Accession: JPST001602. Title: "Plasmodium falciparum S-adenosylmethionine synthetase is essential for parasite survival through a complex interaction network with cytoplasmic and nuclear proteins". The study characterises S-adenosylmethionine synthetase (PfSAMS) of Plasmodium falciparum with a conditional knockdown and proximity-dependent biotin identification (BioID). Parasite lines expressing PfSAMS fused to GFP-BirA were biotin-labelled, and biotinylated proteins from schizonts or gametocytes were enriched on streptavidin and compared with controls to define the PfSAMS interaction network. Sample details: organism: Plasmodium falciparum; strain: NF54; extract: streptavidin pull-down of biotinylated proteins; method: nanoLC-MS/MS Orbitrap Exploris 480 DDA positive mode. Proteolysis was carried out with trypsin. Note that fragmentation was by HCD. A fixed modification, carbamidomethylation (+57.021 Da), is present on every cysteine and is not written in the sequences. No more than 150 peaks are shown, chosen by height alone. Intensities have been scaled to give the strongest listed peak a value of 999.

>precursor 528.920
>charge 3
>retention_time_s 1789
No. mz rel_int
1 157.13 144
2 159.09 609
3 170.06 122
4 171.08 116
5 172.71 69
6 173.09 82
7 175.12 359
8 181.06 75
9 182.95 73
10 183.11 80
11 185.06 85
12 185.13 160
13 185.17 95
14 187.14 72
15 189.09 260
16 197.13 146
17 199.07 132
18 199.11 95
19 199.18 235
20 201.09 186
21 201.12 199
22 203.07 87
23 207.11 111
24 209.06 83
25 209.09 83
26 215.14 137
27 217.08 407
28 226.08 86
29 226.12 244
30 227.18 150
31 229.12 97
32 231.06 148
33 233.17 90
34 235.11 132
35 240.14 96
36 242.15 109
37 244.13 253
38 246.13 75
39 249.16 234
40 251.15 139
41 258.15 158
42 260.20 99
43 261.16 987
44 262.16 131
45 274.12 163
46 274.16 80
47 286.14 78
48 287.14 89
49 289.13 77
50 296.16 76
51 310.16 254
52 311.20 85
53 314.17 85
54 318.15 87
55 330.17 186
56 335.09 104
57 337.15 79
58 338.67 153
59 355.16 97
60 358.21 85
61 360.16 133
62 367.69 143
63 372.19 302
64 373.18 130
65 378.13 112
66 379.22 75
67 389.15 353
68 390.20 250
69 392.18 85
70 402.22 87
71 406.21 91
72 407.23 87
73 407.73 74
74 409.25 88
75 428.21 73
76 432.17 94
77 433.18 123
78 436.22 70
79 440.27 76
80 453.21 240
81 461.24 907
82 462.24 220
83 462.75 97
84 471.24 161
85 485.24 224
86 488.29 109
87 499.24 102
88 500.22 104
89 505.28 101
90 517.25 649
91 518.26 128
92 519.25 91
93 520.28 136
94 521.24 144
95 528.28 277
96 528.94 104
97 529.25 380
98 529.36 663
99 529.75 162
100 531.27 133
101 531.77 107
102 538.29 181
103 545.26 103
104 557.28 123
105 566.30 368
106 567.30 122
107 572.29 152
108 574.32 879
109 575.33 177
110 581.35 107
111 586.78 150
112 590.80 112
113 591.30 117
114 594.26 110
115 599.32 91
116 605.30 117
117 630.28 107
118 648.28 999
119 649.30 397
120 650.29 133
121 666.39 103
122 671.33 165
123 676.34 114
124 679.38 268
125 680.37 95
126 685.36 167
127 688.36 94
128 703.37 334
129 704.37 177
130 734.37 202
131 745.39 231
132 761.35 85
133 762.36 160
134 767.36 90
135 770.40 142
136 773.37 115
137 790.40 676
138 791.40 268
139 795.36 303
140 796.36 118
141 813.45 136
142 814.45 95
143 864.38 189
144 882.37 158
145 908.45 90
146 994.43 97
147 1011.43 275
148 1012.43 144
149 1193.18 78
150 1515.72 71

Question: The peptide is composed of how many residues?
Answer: Residue count: 13.

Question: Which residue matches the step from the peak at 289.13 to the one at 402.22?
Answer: The peaks are 113.09 apart, matching leucine or isoleucine (L/I) with residue mass 113.08.

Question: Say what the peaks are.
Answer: 648.28 = b5 | 261.16 = y2 | 461.24 = y4 | 574.32 = y5 | 790.40 = y7 | 517.25 = b4 | 703.37 = y6 | 795.36 = b6 | 372.19 = y3-H2O | 1011.43 = b8 | 791.40 = y7 13C | 244.13 = y2-NH3 | 390.20 = y3 | 462.24 = y4 13C | 864.38 = b7-H2O | 330.17 = int SEL | 575.33 = y5 13C | 704.37 = y6 13C | 685.36 = y6-H2O | 1012.43 = b8 13C | 360.16 = int LDM | 262.16 = y2 13C | 433.18 = b7-NH3 2+ | 796.36 = b6 13C | 773.37 = y7-NH3 | 630.28 = b5-H2O | 500.22 = b4-NH3 | 499.24 = b4-H2O | 402.22 = b3 | 289.13 = b2 | 428.21 = int LAEN

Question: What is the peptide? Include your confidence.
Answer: KCLDMFSELAENK (confident)